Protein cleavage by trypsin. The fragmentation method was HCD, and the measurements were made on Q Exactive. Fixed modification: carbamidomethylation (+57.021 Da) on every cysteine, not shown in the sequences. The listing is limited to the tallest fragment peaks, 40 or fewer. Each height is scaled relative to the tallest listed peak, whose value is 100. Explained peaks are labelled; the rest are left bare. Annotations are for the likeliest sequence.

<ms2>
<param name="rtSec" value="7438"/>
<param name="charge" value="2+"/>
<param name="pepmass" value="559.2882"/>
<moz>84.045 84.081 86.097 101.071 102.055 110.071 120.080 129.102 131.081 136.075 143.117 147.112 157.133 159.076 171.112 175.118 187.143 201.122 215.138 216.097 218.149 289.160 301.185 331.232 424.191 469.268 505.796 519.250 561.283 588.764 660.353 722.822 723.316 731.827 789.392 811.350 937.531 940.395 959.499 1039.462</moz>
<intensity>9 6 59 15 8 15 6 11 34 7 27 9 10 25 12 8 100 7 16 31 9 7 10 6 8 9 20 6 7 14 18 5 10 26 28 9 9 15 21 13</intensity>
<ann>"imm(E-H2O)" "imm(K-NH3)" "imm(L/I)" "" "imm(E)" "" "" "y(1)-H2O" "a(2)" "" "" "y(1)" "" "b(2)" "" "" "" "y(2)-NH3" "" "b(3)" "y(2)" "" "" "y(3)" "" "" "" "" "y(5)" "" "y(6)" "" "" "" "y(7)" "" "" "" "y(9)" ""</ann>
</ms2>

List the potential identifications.
SAGLEVDDIAK - 0.85; alternatively SAGLEVDDLAK - 0.10
The I/L forms fit the peaks equally well.

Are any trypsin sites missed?
None present.